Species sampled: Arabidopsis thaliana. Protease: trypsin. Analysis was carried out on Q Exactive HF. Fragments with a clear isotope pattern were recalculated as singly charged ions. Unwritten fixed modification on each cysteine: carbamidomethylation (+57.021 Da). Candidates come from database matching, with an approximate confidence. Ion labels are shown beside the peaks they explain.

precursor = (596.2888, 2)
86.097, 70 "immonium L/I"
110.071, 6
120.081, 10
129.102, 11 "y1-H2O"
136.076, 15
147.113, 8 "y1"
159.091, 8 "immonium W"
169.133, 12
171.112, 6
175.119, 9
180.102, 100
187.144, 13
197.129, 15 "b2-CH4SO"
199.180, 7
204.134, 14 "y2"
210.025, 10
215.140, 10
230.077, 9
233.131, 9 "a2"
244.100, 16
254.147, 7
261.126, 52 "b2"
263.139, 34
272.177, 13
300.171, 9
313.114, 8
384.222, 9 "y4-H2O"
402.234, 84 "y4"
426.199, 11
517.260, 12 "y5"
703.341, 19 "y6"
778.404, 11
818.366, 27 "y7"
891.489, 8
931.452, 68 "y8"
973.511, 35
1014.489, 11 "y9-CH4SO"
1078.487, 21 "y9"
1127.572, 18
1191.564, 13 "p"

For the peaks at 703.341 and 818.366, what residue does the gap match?
The two peaks differ by 115.025; this matches aspartate (D), residue mass 115.027.

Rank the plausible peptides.
IM(ox)LDWDPTGK
Confidence: 99%

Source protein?
Small ribosomal subunit protein uS3z (RPS3A, Q9SIP7), residues 188 to 197.